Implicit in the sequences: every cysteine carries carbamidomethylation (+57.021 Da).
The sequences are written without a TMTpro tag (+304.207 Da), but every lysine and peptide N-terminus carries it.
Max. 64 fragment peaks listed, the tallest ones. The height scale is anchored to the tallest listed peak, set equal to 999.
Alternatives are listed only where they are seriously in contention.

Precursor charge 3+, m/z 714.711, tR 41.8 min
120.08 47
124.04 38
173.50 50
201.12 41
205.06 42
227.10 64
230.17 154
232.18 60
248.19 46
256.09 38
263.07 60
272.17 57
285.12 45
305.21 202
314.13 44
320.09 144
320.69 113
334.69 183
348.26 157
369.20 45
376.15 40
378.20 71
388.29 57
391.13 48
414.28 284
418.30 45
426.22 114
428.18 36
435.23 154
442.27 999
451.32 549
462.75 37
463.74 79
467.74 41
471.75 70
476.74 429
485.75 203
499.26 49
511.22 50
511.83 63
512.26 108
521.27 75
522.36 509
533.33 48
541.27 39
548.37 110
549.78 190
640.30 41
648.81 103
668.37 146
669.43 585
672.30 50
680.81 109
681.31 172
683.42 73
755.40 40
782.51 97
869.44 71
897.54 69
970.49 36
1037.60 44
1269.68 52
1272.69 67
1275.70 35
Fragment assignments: 451.32 is y1 | 522.36 is y2 | 669.43 is y3 | 782.51 is y4 | 897.54 is y5 | 442.27 is b1 | 668.37 is b3 | 334.69 is b3(2+) | 755.40 is b4 | 378.20 is b4(2+) | 869.44 is b5 | 435.23 is b5(2+) | 970.49 is b6 | 485.75 is b6(2+) | 521.27 is b7(2+) | 549.78 is b8(2+) | 680.81 is b10(2+) | 1037.60 is y7-64 | 369.20 is b4-18(2+) | 426.22 is b5-18(2+) | 476.74 is b6-18(2+) | 512.26 is b7-18(2+) | 541.27 is b8-17(2+) | 672.30 is b10-17(2+) | 414.28 is a1 | 205.06 is int(GM[Oxidation]) | 227.10 is int(PE) | 263.07 is int(M[Oxidation]D) | 314.13 is int(PES) | 320.09 is int(GM[Oxidation]D) | 376.15 is int(M[Oxidation]DI) | 391.13 is int(AGM[Oxidation]D) | 428.18 is int(PESN) | 120.08 is Imm-F | 305.21 is tag ion | 681.31 is b10(2+) M+1
Sequence: HPESNTAGM[Oxidation]DIFAK [near certain]
Modified residues: oxidation on M9
Theoretical neutral mass: 2141.1072 Da
Share of listed intensity explained: 77%
Species: Rattus norvegicus
Residues whose order the peaks leave open: P2-E3

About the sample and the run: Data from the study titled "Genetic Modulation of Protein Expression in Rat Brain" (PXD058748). Organism of origin: Rattus norvegicus. The sample: material: whole brain. Proteolytic enzyme: trypsin. How were the spectra acquired? On Orbitrap Fusion, using HCD.